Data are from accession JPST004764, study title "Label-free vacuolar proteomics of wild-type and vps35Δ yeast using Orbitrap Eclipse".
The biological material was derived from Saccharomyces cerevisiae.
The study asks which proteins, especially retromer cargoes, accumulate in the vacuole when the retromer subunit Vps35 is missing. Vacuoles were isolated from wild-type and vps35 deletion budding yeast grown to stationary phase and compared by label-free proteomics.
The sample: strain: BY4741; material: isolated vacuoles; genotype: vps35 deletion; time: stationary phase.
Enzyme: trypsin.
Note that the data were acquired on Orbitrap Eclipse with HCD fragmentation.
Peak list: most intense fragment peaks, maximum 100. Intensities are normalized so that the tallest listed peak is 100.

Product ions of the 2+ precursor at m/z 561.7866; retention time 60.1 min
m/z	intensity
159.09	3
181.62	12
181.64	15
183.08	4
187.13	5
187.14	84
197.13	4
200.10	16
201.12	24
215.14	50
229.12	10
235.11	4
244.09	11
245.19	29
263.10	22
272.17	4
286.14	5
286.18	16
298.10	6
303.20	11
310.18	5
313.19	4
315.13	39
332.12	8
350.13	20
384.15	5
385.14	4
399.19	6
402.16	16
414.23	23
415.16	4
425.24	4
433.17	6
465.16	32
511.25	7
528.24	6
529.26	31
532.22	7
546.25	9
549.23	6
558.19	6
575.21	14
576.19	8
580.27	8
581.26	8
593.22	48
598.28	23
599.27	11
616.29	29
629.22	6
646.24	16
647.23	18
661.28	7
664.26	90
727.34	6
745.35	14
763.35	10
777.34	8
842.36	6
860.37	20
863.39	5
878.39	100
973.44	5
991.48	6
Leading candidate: TIAQDSFDIL
Probability: 99%
Monoisotopic mass: 1121.5605 Da | Cleavages seen: 8 of 9 | Protein match: Vacuolar protein sorting/targeting protein VPS10 (PEP1, P32319) | Taxon: Saccharomyces cerevisiae
What each peak is: {"y2": 245.19, "b2": 215.14, "b3": 286.18, "b4": 414.23, "b5": 529.26, "b6": 616.29, "b7": 763.35, "b8": 878.39, "b9": 991.48, "b2-H2O": 197.13, "b5-H2O": 511.25, "b6-H2O": 598.28, "b7-H2O": 745.35, "b8-H2O": 860.37, "a2": 187.14, "int(AQ)": 200.10, "int(DI-CO)": 201.12, "int(DI)": 229.12, "int(SF)": 235.11, "int(QD)": 244.09, "int(FD)": 263.10, "int(IAQ)": 313.19, "int(AQD)": 315.13, "int(DSF-H2O)": 332.12, "int(DSF)": 350.13, "int(AQDS)": 402.16, "int(DSFD)": 465.16}